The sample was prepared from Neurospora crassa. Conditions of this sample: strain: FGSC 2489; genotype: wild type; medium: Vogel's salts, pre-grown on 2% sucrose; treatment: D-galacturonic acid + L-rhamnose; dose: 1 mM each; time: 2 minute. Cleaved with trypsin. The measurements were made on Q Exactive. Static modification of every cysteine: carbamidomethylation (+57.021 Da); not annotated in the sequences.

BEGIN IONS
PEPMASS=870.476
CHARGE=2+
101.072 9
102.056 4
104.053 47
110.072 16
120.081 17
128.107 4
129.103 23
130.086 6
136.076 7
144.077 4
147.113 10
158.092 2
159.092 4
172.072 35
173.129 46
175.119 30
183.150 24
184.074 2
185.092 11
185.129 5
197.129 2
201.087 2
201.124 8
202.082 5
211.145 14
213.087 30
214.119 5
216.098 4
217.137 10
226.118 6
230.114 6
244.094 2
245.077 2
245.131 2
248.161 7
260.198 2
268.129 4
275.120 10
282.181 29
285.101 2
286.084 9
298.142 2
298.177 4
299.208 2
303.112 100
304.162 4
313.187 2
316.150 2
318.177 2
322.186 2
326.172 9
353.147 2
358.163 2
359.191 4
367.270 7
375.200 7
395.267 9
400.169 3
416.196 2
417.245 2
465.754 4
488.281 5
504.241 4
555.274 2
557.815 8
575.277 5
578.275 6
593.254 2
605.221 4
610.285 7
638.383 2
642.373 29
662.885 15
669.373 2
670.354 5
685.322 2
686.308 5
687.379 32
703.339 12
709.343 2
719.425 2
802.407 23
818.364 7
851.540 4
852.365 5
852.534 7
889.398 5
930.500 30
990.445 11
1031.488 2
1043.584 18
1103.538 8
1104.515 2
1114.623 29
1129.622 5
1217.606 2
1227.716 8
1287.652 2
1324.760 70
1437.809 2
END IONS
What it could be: {"NGMLPIAIKDQAALER": "very high, 99%"}
Modifications: none | Elemental formula: C75H130N22O23S | Theoretical neutral mass: 1738.9400 Da | Intensity explained: 60% | Bonds covered: 13 of 15 | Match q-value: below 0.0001 | Organism: Neurospora crassa | Observed mass: 1738.937 Da | Residues whose order the peaks leave open: N1-G2, Q11-A12
Interpreted peaks:
101.072: Q immonium
102.056: E immonium
104.053: M immonium
144.077: a2
158.092: y1-NH3
172.072: b2
175.119: y1
183.150: internal LP-CO
185.129: internal IA
211.145: internal LP
216.098: internal DQ-CO
217.137: internal ML-CO
244.094: internal DQ
245.131: internal ML
275.120: a3
282.181: internal PIA
285.101: b3-H2O
286.084: b3-NH3
303.112: b3
304.162: y2
395.267: internal LPIA
416.196: b4
417.245: y3
465.754: y8^2
488.281: y4
557.815: y10^2
638.383: internal PIAIKD
662.885: y12^2
669.373: y6-H2O
670.354: y6-NH3
687.379: y6
719.425: y13^2
802.407: y7
930.500: y8
1043.584: y9
1114.623: y10
1227.716: y11
1324.760: y12